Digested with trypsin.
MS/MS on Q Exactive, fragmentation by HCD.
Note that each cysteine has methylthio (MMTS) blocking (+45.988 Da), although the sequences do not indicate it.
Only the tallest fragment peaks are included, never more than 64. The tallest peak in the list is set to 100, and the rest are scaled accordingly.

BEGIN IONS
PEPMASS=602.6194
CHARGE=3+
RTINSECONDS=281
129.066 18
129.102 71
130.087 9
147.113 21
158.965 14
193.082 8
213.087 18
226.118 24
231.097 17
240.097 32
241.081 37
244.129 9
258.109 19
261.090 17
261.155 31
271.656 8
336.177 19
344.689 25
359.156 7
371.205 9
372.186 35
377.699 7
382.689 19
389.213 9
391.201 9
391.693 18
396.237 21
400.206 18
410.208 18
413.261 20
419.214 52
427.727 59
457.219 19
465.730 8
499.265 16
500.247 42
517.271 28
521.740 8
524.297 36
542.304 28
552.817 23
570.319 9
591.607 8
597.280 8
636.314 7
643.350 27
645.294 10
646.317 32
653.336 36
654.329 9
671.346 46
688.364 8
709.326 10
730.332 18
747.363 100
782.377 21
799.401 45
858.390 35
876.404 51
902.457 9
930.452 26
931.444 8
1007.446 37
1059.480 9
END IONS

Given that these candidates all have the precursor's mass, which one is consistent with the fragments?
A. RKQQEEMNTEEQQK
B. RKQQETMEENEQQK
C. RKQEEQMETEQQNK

Answer: C
Series b and y, matched ions: 8 for A, 4 for B and 20 for C.

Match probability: 0.99
Assigned peaks: 129.102 [y1-18], 130.087 [y1-17], 147.113 [y1], 213.087 [ET-18 internal], 231.097 [ET internal], 240.097 [QE-18 internal], 244.129 [y2-17], 258.109 [QE internal], 261.090 [ME internal], 261.155 [y2], 271.656 [b4^2+], 336.177 [b5^2+], 359.156 [TEQ internal], 371.205 [y3-18], 372.186 [y3-17], 389.213 [y3], 391.201 [b6-18^2+], 391.693 [b6-17^2+], 396.237 [b3-17], 400.206 [b6^2+], 413.261 [b3], 457.219 [b7-17^2+], 465.730 [b7^2+], 499.265 [y4-18], 500.247 [y4-17], 517.271 [y4], 521.740 [b8-17^2+], 524.297 [b4-18], 542.304 [b4], 643.350 [a5], 645.294 [b10^2+], 646.317 [y5], 653.336 [b5-18], 671.346 [b5], 709.326 [b11^2+], 730.332 [y6-17], 747.363 [y6], 782.377 [b6-17], 799.401 [b6], 858.390 [y7-18], 876.404 [y7], 930.452 [b7], 1007.446 [y8], 1059.480 [b8]